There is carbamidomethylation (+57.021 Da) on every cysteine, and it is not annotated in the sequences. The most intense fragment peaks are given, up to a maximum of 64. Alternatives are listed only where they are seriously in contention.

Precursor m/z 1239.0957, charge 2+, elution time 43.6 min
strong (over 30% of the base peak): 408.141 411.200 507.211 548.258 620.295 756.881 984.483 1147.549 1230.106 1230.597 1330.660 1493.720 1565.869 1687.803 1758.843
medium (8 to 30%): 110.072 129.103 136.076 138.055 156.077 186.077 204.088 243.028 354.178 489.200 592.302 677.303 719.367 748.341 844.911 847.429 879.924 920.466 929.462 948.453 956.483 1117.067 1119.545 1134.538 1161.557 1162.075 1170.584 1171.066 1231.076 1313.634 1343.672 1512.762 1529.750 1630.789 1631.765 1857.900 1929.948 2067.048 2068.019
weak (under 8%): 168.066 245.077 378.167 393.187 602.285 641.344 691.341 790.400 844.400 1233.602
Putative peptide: EDYVLVAGHYPVWSIAEHGPTH
Confidence: 99%
Modified residues: none; Monoisotopic mass: 2476.1812 Da; Mass error: -1.7 ppm; Matched intensity: 77%; Bond coverage: 18 of 21; From protein: Tartrate-resistant acid phosphatase type 5 (ACP5, P13686); Position in protein: 197-218; Taxon: Homo sapiens; Precursor neutral mass: 2476.177 Da; Order not fixed by the main ion series: E1-D2, S14-I15, P20-T21
Fragment assignments: 110.07 -> immonium H, 136.08 -> immonium Y, 156.08 -> y1, 245.08 -> b2, 354.18 -> y3, 378.17 -> int DYV, 393.19 -> y4-H2O, 408.14 -> b3, 411.20 -> y4, 489.20 -> b4-H2O, 507.21 -> b4, 548.26 -> y5, 592.30 -> a5, 602.29 -> b5-H2O, 620.30 -> b5, 677.30 -> y6, 719.37 -> b6, 748.34 -> y7, 790.40 -> b7, 844.40 -> y15^2, 847.43 -> b8, 879.92 -> y16^2, 929.46 -> y17^2, 948.45 -> y9, 956.48 -> a9, 984.48 -> b9, 1117.07 -> y20^2, 1119.55 -> a10, 1134.54 -> y10, 1147.55 -> b10, 1161.56 -> b21^2, 1230.11 -> p-H2O^2, 1230.60 -> p-NH3^2, 1233.60 -> y11, 1330.66 -> y12, 1343.67 -> b12, 1493.72 -> y13, 1529.75 -> b13, 1630.79 -> y14, 1687.80 -> y15, 1758.84 -> y16, 1857.90 -> y17, 1929.95 -> b17

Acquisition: The analysed material came from Homo sapiens. Fragmented by HCD.